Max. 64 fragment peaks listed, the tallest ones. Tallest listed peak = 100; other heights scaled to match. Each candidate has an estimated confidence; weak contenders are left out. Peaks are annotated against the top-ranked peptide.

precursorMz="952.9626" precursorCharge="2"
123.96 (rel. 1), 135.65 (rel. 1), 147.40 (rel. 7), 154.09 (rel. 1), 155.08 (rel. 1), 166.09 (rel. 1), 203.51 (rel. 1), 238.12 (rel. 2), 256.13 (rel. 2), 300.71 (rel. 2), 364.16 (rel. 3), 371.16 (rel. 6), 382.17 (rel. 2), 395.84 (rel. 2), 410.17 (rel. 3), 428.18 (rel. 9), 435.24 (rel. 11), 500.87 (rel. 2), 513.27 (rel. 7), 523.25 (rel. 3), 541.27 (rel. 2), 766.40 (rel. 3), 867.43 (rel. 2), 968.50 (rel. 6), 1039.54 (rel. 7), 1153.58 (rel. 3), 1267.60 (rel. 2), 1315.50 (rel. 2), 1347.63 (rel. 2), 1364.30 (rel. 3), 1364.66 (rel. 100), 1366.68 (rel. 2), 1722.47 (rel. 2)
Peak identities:
mz,ion
435.24,y3 +PYR
766.40,y6 +MTV
867.43,y7 +T
968.50,y8 +T
1039.54,y9 +A
1153.58,y10 +N
1267.60,y11 +N
1364.66,y12 +P
155.08,b2 +GP
256.13,b3 +T
428.18,b5 +GD
541.27,b6 +I
1347.63,y12-NH3
238.12,b3-H2O
410.17,b5-H2O
523.25,b6-H2O
513.27,a6
371.16,int(PTGD)
Match: GPTGDIPNNATTMTVPYR
Chance of being right: 0.99
Modifications: none; Monoisotopic mass: 1903.9098 Da; Precursor mass error: +0.4 ppm; Intensity explained: 84%

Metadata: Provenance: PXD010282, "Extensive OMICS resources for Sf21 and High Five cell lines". The study's record names Spodoptera frugiperda and Trichoplusia ni. Recorded for this sample: strain: High Five; material: cells; extract: tryptic peptides, high pH reversed-phase prefractionated; method: MaxQuant Andromeda peak list, HCD FTMS. The peptides result from digestion with trypsin. Processing: isotope clusters collapsed and converted to charge 1; other peaks left as measured.